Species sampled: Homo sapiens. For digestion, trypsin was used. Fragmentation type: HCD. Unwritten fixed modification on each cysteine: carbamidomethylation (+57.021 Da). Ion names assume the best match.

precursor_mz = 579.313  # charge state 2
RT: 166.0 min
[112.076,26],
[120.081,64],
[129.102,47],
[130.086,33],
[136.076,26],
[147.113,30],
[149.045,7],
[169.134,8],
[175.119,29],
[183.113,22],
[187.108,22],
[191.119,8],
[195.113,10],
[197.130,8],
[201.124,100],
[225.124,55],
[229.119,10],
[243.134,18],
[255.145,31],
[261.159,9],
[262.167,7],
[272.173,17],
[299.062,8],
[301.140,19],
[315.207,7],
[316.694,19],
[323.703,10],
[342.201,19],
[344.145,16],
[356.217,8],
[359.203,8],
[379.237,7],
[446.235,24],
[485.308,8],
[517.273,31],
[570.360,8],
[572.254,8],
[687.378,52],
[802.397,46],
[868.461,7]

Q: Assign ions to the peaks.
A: y1 (175.119) | y2 (272.173) | y3 (359.203) | y4 (446.235) | y5 (517.273) | y7 (687.378) | y8 (802.397) | b2 (243.134) | b3 (356.217) | y2-NH3 (255.145) | b2-H2O (225.124) | internal LLD (342.201)

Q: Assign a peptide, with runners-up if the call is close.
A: [+42.0106]-SLLDGLASSPR
ID confidence: 99%

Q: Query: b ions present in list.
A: b2 and b3.